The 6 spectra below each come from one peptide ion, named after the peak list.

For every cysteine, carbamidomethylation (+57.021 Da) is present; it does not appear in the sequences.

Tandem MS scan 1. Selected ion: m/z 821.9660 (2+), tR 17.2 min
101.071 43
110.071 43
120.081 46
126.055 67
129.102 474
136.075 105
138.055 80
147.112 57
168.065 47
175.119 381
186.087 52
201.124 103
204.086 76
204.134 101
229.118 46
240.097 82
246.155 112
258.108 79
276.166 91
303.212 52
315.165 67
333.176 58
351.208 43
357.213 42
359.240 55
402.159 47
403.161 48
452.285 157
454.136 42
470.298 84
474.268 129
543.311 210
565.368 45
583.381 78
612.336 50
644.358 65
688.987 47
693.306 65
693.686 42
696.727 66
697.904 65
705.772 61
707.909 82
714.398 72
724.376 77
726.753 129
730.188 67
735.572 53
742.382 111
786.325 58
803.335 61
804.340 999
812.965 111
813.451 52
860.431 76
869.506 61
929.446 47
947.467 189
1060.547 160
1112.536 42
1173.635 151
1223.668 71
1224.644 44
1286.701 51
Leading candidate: EVKLLLSSETPIEGK
Assignment confidence: high
Protein: Adipocyte plasma membrane-associated protein (APMAP, Q9HDC9)
Order not shown by the fragments: E1-V2, S8-E9, P11-I12
Fragment ions:
129.102 → y1-18
147.112 → y1
201.124 → a2
204.134 → y2
229.118 → b2
315.165 → y3-18
333.176 → y3
357.213 → b3
452.285 → b4-18
470.298 → b4
543.311 → y5
565.368 → b5-18
583.381 → b5
644.358 → y6
707.909 → y13^2
812.965 → parent-18^2
813.451 → parent-17^2
860.431 → y8
929.446 → y9-18
947.467 → y9
1060.547 → y10
1173.635 → y11
1286.701 → y12

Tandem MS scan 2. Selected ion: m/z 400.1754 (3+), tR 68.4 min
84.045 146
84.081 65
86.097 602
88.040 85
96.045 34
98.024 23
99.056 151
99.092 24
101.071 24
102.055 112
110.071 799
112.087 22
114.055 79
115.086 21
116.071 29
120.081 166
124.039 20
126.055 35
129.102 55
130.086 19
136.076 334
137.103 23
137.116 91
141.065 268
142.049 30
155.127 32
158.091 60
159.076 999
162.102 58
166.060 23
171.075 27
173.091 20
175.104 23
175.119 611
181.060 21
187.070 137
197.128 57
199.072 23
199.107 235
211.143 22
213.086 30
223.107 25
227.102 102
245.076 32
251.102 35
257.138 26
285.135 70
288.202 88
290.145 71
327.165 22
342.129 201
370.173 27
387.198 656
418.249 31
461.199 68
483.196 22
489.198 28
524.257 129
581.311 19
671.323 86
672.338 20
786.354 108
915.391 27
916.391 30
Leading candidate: DAPQ[Deamidated]DFHPDR
Assignment confidence: high
Protein: Filamin-A (FLNA, P21333)
Order not shown by the fragments: D1-A2
Fragment ions:
88.040 → a1
110.071 → imm(H)
112.087 → imm(R-17)
120.081 → imm(F)
158.091 → y1-17
159.076 → a2
175.119 → y1
187.070 → b2
199.107 → internal PQ[Deamidated]-28
213.086 → internal PD
227.102 → internal PQ[Deamidated]
245.076 → internal Q[Deamidated]D
257.138 → internal FH-28
285.135 → internal FH
290.145 → y2
342.129 → internal PQ[Deamidated]D
370.173 → y3-17
387.198 → y3
489.198 → internal PQ[Deamidated]DF
524.257 → y4
671.323 → y5
786.354 → y6
915.391 → y7
916.391 → y7 iso1

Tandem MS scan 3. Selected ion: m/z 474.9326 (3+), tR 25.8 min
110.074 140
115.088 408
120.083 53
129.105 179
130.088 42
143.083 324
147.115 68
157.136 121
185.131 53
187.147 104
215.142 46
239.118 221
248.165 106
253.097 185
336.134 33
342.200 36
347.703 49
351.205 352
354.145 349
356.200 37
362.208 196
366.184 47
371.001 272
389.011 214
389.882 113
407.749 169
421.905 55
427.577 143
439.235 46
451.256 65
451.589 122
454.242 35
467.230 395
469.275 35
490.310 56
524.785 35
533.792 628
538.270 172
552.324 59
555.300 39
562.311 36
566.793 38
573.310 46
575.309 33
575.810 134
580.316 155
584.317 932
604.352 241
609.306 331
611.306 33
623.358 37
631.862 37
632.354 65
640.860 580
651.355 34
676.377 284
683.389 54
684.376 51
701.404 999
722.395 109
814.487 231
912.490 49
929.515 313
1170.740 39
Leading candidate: AAITHDIPNKNTK
Assignment confidence: high
Protein: Golgin-45 (BLZF1, Q9H2G9)
Order not shown by the fragments: none
Fragment ions:
110.074 → imm(H)
115.088 → a2
129.105 → y1-18
130.088 → y1-17
143.083 → b2
147.115 → y1
157.136 → internal AI-28
185.131 → internal AI
187.147 → internal IT-28
215.142 → internal IT
239.118 → internal TH
248.165 → y2
253.097 → internal HD
336.134 → internal THD-18
342.200 → y6-18^2
351.205 → y6^2
354.145 → internal THD
362.208 → y3
366.184 → internal HDI
389.882 → y10^3
407.749 → y7^2
427.577 → y11^3
451.256 → y12^3
467.230 → internal ITHD
490.310 → y4
524.785 → y9-18^2
533.792 → y9^2
555.300 → internal PNKNT
575.309 → y10-18^2
575.810 → y10-17^2
584.317 → y10^2
604.352 → y5
609.306 → b6
631.862 → y11-18^2
632.354 → y11-17^2
640.860 → y11^2
676.377 → y12^2
683.389 → y6-18
684.376 → y6-17
701.404 → y6
722.395 → b7
814.487 → y7
912.490 → y8-17
929.515 → y8

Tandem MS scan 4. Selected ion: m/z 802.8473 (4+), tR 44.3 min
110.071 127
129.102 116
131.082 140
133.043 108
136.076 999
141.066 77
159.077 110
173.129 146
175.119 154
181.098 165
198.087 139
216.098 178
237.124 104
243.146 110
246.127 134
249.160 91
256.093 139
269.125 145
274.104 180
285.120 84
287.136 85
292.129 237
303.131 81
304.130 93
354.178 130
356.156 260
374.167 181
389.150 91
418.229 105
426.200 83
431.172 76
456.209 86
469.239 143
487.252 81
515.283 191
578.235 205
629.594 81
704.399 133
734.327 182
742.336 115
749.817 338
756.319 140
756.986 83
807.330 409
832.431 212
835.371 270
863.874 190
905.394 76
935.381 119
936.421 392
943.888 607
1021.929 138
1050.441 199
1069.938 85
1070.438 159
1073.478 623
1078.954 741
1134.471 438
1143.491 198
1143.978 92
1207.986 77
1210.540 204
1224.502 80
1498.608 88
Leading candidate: ASQSLDGTYQGGGVCIDCQHHTTGVNCER isolated at M+1
Assignment confidence: fairly high
Protein: Laminin subunit alpha-5 (LAMA5, O15230)
Order not shown by the fragments: A1-S2, D6-T8, Y9-Q10, G13-V14, C18-Q19, G24-V25, N26-E28
Fragment ions:
110.071 → imm(H)
131.082 → a2
133.043 → imm(C(cam))
136.076 → imm(Y)
141.066 → b2-18
159.077 → b2
175.119 → y1
198.087 → internal SQ-18
216.098 → internal SQ
256.093 → internal DGT-18
269.125 → b3-18
274.104 → internal DGT
285.120 → internal SQS-18
287.136 → b3
292.129 → internal YQ
303.131 → internal SQS
356.156 → b4-18
374.167 → b4
389.150 → internal CID
431.172 → internal GVNC
469.239 → b5-18
487.252 → b5
578.235 → y4
629.594 → y15^3
734.327 → y6
742.336 → b8-18
749.817 → y12^2
807.330 → y13^2
835.371 → y7
863.874 → y14^2
905.394 → b9-18
935.381 → y15-17^2
936.421 → y8
943.888 → y15^2
1021.929 → y17^2
1050.441 → y18^2
1069.938 → y19-18^2
1070.438 → y19-17^2
1073.478 → y9
1078.954 → y19^2
1134.471 → y20-17^2
1210.540 → y10
1224.502 → y21^2

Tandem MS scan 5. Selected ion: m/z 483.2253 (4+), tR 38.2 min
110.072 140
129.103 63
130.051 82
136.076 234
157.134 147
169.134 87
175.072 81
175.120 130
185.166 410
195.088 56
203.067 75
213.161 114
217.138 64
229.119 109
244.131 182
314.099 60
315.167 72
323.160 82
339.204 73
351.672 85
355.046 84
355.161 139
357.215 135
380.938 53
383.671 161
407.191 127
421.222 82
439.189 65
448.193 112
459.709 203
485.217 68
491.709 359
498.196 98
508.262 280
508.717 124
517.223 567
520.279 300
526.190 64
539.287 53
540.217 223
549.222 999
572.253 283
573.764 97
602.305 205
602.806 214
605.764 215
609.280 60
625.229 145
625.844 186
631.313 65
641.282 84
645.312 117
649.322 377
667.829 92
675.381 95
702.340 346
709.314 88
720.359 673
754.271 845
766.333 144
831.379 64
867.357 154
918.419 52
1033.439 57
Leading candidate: KDLYEAIDSEGHSYM[Oxidation]R
Assignment confidence: high
Protein: Small integral membrane protein 8 (SMIM8, Q96KF7)
Order not shown by the fragments: K1-D2, Y14-M15
Fragment ions:
110.072 → imm(H)
136.076 → imm(Y)
175.072 → internal DS-28
175.120 → y1
195.088 → internal GH
203.067 → internal DS
229.119 → internal DL
244.131 → b2
323.160 → y5-64^2
339.204 → b3-18
351.672 → y6-64^2
355.161 → y5^2
357.215 → b3
383.671 → y6^2
421.222 → y3-64
439.189 → y7-18^2
448.193 → y7^2
459.709 → y8-64^2
485.217 → y3
491.709 → y8^2
517.223 → y9-64^2
520.279 → b4
540.217 → y9-18^2
549.222 → y9^2
572.253 → y4
573.764 → y10-64^2
605.764 → y10^2
609.280 → y11-64^2
631.313 → b5-18
641.282 → y11^2
645.312 → y5-64
649.322 → b5
702.340 → y6-64
709.314 → y5
720.359 → b6
766.333 → y6
831.379 → y7-64
1033.439 → y9-64

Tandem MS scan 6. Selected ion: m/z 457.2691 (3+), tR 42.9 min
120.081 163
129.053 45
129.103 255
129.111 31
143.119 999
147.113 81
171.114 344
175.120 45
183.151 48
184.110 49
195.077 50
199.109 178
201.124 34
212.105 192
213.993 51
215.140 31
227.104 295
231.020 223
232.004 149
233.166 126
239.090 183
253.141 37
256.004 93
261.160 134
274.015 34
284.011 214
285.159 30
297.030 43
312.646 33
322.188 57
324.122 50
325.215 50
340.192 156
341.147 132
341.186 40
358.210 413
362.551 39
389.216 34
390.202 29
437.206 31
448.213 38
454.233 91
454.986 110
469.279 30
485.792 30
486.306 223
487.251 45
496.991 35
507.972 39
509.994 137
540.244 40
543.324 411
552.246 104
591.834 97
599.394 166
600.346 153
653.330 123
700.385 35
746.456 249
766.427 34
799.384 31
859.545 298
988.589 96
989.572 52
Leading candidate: AVNPELFIKPNK
Assignment confidence: high
Protein: Small integral membrane protein 8 (SMIM8, Q96KF7)
Order not shown by the fragments: A1-V2
Fragment ions:
120.081 → imm(F)
129.103 → y1-18
143.119 → a2
147.113 → y1
171.114 → b2
184.110 → internal NP-28
199.109 → internal PE-28
212.105 → internal NP
227.104 → internal PE
261.160 → y2
285.159 → b3
341.147 → internal NPE
341.186 → y3-17
358.210 → y3
362.551 → y9^3
390.202 → internal ELF
454.233 → internal NPEL
469.279 → y4-17
485.792 → y8-18^2
486.306 → y4
543.324 → y9^2
591.834 → y10-17^2
599.394 → y5
600.346 → y10^2
746.456 → y6
859.545 → y7
988.589 → y8

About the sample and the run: This one is from Homo sapiens. Proteins were cut into peptides with trypsin. Which fragmentation method? HCD.